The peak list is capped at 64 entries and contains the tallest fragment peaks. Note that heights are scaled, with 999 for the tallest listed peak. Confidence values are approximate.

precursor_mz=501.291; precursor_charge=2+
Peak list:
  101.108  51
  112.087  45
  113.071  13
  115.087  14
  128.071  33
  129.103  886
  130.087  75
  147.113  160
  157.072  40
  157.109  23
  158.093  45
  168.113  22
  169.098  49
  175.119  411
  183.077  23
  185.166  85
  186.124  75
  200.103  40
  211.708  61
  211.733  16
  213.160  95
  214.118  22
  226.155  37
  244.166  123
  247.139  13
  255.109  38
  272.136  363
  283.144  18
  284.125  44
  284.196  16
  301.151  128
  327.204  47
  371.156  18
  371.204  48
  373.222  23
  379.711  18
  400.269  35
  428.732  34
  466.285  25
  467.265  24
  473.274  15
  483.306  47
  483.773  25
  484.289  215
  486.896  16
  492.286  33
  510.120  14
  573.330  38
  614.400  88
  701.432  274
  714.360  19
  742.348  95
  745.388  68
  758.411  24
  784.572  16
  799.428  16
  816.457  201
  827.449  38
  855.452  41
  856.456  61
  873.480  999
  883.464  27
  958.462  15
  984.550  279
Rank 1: KGDSITRPK (confident)
Modifications: none; Elemental formula: C42H76N14O14; Monoisotopic mass: 1000.5665 Da; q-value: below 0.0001; Source protein: Uncharacterized protein YccF (yccF, O34478); Protein's organism: Bacillus subtilis; Order taken from the database: I5-T6
Annotated peaks: 873.480 -> y(8); 129.103 -> y(1)-H2O; 701.432 -> y(6); 484.289 -> y(4)-NH3; 816.457 -> y(7); 147.113 -> y(1); 301.151 -> b(3); 244.166 -> y(2); 614.400 -> y(5); 130.087 -> y(1)-NH3; 186.124 -> b(2); 856.456 -> y(8)-NH3; 101.108 -> a(1); 169.098 -> b(2)-NH3; 483.306 -> y(4)-H2O; 112.087 -> imm(R-NH3); 284.125 -> b(3)-NH3; 226.155 -> y(2)-H2O; 400.269 -> y(3); 428.732 -> y(8)-NH3²⁺; 492.286 -> precursor-H2O²⁺; 758.411 -> b(7); 168.113 -> b(2)-H2O; 371.156 -> b(4)-NH3; 283.144 -> b(3)-H2O; 379.711 -> b(7)²⁺; 799.428 -> y(7)-NH3

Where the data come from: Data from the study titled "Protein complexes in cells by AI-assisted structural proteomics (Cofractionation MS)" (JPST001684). The sample originates from Bacillus subtilis subsp. subtilis str. 168. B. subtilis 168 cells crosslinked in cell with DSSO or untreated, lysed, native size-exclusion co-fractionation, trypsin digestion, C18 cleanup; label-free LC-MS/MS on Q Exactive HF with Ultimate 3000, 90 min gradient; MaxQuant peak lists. The sample: strain: 168. Proteolytic enzyme: trypsin.